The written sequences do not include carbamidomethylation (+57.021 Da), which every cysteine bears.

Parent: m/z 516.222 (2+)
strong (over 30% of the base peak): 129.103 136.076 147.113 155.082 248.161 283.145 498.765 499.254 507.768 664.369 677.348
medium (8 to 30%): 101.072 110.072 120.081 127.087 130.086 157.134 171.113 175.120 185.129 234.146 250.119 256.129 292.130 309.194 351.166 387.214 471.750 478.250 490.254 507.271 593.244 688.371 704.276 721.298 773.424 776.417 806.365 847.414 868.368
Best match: YFQEDDSK
Confidence: almost certain, 99%
Alternative assignments: none
Calculated monoisotopic mass: 1030.4244 Da; Explained intensity: 33%; Cleavages seen: 5 of 7; Protein match: Inosine-5'-monophosphate dehydrogenase (guaB, A0ABT6TR57); Location: 403-410; Residues whose order the peaks leave open: E4-D6
Labelled peaks: {"Imm-Q": 101.072, "Imm-F": 120.081, "y1-H2O": 129.103, "y1-NH3": 130.086, "Imm-Y": 136.076, "y1": 147.113, "y2": 234.146, "a2": 283.145, "y5": 593.244, "y6-NH3": 704.276, "y6": 721.298, "y7": 868.368}

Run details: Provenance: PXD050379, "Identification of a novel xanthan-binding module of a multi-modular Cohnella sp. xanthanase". Species sampled: Cohnella sp. Sample conditions: strain: 56 VKM B-36720; genome: JAZDQE000000000; material: culture supernatant (secretome); extract: in-gel tryptic digest. enzyme=trypsin. Spectra were recorded on Q Exactive HF using HCD fragmentation.